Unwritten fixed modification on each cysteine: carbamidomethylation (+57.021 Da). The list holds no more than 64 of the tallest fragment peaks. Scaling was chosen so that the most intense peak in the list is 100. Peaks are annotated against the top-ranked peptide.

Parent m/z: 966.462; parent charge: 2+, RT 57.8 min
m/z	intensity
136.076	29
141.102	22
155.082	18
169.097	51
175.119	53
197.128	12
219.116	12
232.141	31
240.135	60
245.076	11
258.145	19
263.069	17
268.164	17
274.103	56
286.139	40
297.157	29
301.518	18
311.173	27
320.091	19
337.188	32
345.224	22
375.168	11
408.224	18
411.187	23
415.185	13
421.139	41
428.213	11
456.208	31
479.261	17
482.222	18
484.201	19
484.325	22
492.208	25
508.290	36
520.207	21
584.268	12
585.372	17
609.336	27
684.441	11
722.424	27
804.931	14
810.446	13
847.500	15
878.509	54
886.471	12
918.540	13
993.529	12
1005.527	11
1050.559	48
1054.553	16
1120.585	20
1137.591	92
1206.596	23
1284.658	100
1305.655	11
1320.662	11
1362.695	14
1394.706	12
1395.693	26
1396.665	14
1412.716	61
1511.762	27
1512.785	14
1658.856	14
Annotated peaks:
- 175.119: y1 +R
- 232.141: y2 +G
- 345.224: y3 +L
- 508.290: y4 +Y
- 609.336: y5 +T
- 722.424: y6 +L
- 878.509: y8 +GV
- 993.529: y9 +D
- 1050.559: y10 +G
- 1137.591: y11 +S
- 1284.658: y12 +F
- 1412.716: y13 +Q
- 274.103: b3 +TGD
- 421.139: b4 +M[Oxidation]
- 520.207: b5 +V
- 1394.706: y13-H2O
- 1395.693: y13-NH3
- 456.208: b5-CH4SO
- 584.268: b6-CH4SO
- 263.069: int. DM[Oxidation]
- 320.091: int. GDM[Oxidation]
- 375.168: int. M[Oxidation]VQ
- 136.076: imm. Y
What it could be:
  TGDM[Oxidation]VQFSGDGVLTYLGR (confidence 0.99)
Modifications: oxidation on M4; Elemental formula: C83H130N22O29S; Monoisotopic mass: 1930.9095 Da; Intensity explained: 51%; Cleavages seen: 14 of 17; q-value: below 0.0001; Measured neutral mass: 1930.909 Da; Order not shown by the fragments: T1-D3, G11-V12

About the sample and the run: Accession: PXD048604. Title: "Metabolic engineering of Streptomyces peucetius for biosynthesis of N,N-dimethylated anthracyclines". Sample origin: Streptomyces peucetius subsp. caesius. For digestion, trypsin was used. Which instrument and fragmentation? Q Exactive HF and HCD.